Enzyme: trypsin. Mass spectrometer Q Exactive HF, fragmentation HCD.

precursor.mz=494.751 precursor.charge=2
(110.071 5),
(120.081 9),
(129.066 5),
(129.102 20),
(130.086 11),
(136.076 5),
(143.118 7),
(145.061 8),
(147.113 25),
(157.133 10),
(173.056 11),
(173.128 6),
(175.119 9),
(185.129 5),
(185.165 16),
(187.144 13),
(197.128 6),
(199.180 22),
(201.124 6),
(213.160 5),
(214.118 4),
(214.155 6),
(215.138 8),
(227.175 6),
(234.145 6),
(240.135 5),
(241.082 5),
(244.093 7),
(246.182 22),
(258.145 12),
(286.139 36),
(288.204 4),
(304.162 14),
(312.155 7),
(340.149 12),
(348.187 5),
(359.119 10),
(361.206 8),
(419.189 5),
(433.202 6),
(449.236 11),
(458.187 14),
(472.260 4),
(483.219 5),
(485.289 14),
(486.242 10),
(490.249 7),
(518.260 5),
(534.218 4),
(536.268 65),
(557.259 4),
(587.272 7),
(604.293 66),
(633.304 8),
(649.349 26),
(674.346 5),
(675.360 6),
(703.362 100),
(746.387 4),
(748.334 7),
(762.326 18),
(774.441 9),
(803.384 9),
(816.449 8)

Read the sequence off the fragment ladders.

A precursor at m/z 494.751 with charge 2+ means a neutral mass of 987.487 Da.

y ions read from the C-terminal end; the starting point is water plus a proton (19.018):
y1 147.113: +128.095 = K
y2 246.182: +99.069 = V
y3 361.206: +115.024 = D
y4 490.249: +129.043 = E
y5 604.293: +114.044 = N
y6 703.362: +99.069 = V
y7 816.449: +113.087 = L/I
Spacing between the final y ion and MH+: 172.05 = maybe D + G; order not shown

b fragments, read from the N-terminus, starting with one proton (1.007):
b2 173.056: +172.049 = maybe D + G; order not shown
b3 286.139: +113.083 = L/I

What the steps support is [172.049]LVNEDVK; they leave the rest open. Any L could be I.

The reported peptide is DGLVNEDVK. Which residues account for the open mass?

DG weighs 172.048, for the gap of 172.049.
Total: 987.487 Da calculated, 987.487 Da from the precursor.

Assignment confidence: confident
Peak labels:
* 129.10 = y1-H2O
* 130.09 = y1-NH3
* 145.06 = a2
* 147.11 = y1
* 173.06 = b2
* 185.17 = LV-CO internal
* 213.16 = LV internal
* 214.12 = VN internal
* 244.09 = NE internal
* 246.18 = y2
* 258.15 = a3
* 286.14 = b3
* 359.12 = NED internal
* 361.21 = y3
* 458.19 = VNED internal
* 486.24 = precursor-NH3++
* 490.25 = y4
* 587.27 = y5-NH3
* 604.29 = y5
* 703.36 = y6
* 816.45 = y7